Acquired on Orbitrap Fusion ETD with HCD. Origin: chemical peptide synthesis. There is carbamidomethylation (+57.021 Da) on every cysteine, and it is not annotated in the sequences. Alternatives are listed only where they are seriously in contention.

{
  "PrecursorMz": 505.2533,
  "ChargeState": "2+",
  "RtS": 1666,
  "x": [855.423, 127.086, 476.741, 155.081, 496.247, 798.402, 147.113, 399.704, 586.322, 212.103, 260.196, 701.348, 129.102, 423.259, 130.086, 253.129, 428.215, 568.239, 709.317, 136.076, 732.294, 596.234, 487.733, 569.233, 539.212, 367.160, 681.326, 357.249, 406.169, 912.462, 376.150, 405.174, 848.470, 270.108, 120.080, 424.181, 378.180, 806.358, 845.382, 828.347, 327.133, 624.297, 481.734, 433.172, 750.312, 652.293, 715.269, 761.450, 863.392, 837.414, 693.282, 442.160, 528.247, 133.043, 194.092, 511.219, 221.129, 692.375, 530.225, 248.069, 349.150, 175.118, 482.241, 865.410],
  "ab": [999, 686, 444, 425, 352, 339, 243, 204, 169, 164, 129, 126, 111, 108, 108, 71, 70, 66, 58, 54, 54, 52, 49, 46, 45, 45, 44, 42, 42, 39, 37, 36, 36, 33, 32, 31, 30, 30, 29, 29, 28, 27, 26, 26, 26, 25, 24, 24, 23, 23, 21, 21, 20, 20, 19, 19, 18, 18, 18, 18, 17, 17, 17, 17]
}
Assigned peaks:
147.113	y1 +K
260.196	y2 +L
423.259	y3 +Y
586.322	y4 +Y
701.348	y5 +D
798.402	y6 +P
399.704	y6++
855.423	y7 +G
428.215	y7++
476.741	y8++ +P
155.081	b2 +GP
212.103	b3 +G
424.181	b5 +PD
750.312	b7 +YY
863.392	b8 +L
129.102	y1-H2O
130.086	y1-NH3
837.414	y7-H2O
194.092	b3-H2O
406.169	b5-H2O
569.233	b6-H2O
732.294	b7-H2O
845.382	b8-H2O
127.086	a2
496.247	precursor-H2O++
270.108	internal-GPD
327.133	internal-YY
367.160	internal-PGPD
376.150	internal-PDY
433.172	internal-GPDY
442.160	internal-DYY
530.225	internal-PGPDY
539.212	internal-PDYY
652.293	internal-PDYYL
693.282	internal-PGPDYY
136.076	Y immonium
Proposed sequence: GPGPDYYLK - 99%
Modified residues: none; Precursor error: +0.4 ppm; Intensity explained: 86%; Backbone bonds with an ion: 8 of 8; Precursor neutral mass: 1008.492 Da; Termini: one end was not made by the enzyme; Residues whose order the peaks leave open: none